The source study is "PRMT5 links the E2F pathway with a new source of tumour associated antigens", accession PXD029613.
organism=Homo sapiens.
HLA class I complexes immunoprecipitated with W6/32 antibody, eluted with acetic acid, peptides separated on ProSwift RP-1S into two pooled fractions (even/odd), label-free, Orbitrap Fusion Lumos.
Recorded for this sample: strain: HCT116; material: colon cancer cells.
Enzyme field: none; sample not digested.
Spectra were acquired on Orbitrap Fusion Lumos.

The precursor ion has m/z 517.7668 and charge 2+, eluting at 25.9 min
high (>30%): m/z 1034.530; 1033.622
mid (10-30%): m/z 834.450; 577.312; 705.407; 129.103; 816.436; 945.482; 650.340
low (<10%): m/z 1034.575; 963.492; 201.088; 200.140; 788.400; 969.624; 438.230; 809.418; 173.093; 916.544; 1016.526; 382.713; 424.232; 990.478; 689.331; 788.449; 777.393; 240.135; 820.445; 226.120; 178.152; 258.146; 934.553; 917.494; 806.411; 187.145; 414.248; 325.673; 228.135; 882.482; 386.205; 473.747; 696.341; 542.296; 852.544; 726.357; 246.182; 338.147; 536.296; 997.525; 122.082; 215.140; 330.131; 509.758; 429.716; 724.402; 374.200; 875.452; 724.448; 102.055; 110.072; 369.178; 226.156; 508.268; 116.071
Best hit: AEEKYRPAA
Estimated confidence: firm, 99%
Modifications: none
Elemental formula: C45H71N13O15
Error: -0.2 ppm
Bond coverage: 7 of 8
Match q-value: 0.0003
Protein's organism: Homo sapiens
Measured neutral mass: 1033.519 Da
Residues the ladder does not order: P7-A8
Peak labels: 102.055 -> immonium E; 173.093 -> a(2); 201.088 -> b(2); 240.135 -> y(3)-H2O; 258.146 -> y(3); 330.131 -> b(3); 414.248 -> y(4); 577.312 -> y(5); 705.407 -> y(6); 777.393 -> b(6); 816.436 -> y(7)-H2O; 834.450 -> y(7); 917.494 -> a(8); 945.482 -> b(8); 963.492 -> y(8); 1034.530 -> parent
Apparently also in the isolation window: REHLNPQAA (2+, m/z 518.27): 386.205 -> y(4); 536.296 -> b(4); 650.340 -> b(5); 875.452 -> b(7)